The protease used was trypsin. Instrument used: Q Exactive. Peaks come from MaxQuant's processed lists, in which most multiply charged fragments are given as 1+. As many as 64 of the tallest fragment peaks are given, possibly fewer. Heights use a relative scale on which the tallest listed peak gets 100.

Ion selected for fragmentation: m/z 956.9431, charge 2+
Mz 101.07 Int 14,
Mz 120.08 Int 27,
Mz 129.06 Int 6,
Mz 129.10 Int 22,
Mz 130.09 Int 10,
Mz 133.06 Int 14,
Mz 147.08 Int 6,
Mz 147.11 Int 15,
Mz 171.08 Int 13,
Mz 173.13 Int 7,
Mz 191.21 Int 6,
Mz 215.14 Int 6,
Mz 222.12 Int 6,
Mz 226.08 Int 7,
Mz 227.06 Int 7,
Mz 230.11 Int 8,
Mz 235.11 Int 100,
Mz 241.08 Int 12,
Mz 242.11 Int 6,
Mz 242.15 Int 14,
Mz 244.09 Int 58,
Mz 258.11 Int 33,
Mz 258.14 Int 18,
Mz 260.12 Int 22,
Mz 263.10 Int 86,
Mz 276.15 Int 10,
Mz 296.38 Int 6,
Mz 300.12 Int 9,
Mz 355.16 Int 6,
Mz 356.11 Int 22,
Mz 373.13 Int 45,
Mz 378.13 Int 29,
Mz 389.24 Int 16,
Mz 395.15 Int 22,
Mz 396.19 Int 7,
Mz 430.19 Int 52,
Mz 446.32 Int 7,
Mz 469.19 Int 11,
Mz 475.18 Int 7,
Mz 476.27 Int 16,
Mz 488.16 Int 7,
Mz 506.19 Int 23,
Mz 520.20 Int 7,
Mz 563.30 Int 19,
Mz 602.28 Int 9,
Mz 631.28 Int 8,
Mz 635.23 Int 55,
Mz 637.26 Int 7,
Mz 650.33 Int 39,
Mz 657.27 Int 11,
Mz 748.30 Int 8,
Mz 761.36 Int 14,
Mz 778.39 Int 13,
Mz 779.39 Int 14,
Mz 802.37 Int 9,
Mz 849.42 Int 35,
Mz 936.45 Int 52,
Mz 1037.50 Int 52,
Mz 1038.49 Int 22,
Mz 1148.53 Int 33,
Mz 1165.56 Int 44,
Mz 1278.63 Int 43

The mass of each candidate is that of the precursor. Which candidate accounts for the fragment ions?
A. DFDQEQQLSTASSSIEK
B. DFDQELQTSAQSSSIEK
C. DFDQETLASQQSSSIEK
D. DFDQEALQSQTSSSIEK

DFDQELQTSAQSSSIEK, listed as B. b and y ions with a match: 10 for A, 16 for B, 11 for C and 10 for D.

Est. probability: 99%
Labelled peaks: 101.07 imm. Q, 120.08 imm. F, 129.10 y1-H2O, 130.09 y1-NH3, 147.11 y1, 230.11 int QT, 235.11 a2, 242.11 int TSA-H2O, 242.15 int LQ, 244.09 int DQ, 258.11 int QE, 258.14 y2-H2O, 260.12 int TSA, 263.10 b2, 276.15 y2, 373.13 int DQE, 378.13 b3, 389.24 y3, 476.27 y4, 506.19 b4, 520.20 int FDQE, 563.30 y5, 635.23 b5, 650.33 y6, 748.30 b6, 761.36 y7-NH3, 778.39 y7, 849.42 y8, 936.45 y9, 1037.50 y10, 1148.53 y11-NH3, 1165.56 y11, 1278.63 y12